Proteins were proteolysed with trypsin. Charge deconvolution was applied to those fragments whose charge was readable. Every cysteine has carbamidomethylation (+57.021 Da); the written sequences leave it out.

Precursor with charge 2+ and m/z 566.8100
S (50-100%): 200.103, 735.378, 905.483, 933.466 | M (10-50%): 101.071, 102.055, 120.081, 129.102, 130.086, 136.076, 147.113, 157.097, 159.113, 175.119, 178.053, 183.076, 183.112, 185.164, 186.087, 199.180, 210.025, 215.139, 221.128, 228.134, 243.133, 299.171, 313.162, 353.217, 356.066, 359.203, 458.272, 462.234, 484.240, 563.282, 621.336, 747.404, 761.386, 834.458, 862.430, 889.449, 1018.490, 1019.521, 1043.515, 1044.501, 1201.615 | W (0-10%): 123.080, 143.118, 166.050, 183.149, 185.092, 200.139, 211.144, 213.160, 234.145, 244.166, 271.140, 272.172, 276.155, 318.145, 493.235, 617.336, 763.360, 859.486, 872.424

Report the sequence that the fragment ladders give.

The precursor, m/z 566.8100 with charge state 2+, has neutral mass 1131.605 Da.

y series from the C-terminal end, starting value H2O + H+ (19.018):
y1 175.119: +156.101 = R
y2 272.172: +97.053 = P
y3 359.203: +87.031 = S
y4 458.272: +99.069 = V
y5 621.336: +163.064 = Y
y6 735.378: +114.042 = N
y8 905.483: +170.105 = a gap that could be A + V, or G + L/I
y9 1019.521: +114.038 = N
Gap between the last y ion and the whole peptide (MH+): 113.09 = L/I

b-ion series, N-terminus onward, starting at 1.007 (a proton):
b2 228.134: +227.127 = a gap that could be A + R, or L/I + N, or Q + V
b3 299.171: +71.037 = A

Given the precursor mass, the b ion at 299.171 and the y ion at 735.378 break bonds that are 99.07 apart: V

The matched peptide is INAVNYVSPR, calculated mass 1131.604 Da. These steps cannot tell L from I.

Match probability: 99%
Fragment matches:
175.119 y1
272.172 y2
359.203 y3
458.272 y4
621.336 y5
735.378 y6
905.483 y8
1019.521 y9
228.134 b2
299.171 b3
200.139 a2
136.076 imm Y